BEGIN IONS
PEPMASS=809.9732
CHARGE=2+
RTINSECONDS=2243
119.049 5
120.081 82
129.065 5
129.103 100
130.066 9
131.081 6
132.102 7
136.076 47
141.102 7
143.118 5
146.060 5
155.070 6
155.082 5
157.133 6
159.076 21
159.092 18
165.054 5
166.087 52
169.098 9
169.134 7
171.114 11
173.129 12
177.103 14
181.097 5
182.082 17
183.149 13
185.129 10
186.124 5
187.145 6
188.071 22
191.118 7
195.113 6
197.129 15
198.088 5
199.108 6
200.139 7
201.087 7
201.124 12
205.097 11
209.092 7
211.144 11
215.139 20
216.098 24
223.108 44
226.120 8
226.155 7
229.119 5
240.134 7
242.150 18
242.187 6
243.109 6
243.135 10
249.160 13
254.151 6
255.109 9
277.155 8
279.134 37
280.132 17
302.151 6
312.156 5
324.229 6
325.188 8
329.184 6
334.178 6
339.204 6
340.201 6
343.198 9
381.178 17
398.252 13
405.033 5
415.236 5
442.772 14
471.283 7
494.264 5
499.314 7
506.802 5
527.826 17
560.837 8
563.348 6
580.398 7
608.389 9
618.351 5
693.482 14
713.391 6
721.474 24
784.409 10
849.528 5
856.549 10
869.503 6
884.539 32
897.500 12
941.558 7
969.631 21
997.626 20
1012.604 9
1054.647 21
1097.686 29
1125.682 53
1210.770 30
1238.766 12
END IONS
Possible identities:
- IQRPIIYIGALTGGF (0.99)
Error: +4.7 ppm | Species: Nitrospira moscoviensis | Precursor neutral mass: 1617.932 Da | Stretches of unproven order: I1-Q2, P4-I5
Ion assignments: 120.081: Imm-F, 136.076: Imm-Y, 166.087: y(1), 198.088: internal TGG-H2O, 205.097: y(2)-H2O, 216.098: internal TGG, 223.108: y(2), 242.150: b(2), 280.132: y(3), 324.229: internal PII, 329.184: internal LTGG, 334.178: internal YIG, 343.198: internal GALT, 381.178: y(4), 398.252: b(3), 442.772: b(7)(2+), 494.264: y(5), 499.314: b(8)(2+), 527.826: b(9)(2+), 563.348: b(10)(2+), 580.398: a(5), 608.389: b(5), 693.482: a(6), 721.474: b(6), 856.549: a(7), 884.539: b(7), 969.631: a(8), 997.626: b(8), 1054.647: b(9), 1097.686: a(10), 1125.682: b(10), 1210.770: a(11), 1238.766: b(11)

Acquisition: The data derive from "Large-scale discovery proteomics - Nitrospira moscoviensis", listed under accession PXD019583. The sample was taken from Nitrospira moscoviensis. Recorded for this sample: strain: M-1; genome: NZ_CP011801.1; material: cells; medium: NOB mineral salts medium with nitrite; setting: membrane bioreactor, steady state; extract: membrane protein fraction (DDM solubilised). The sample was digested using chymotrypsin. Spectra were acquired on Q Exactive.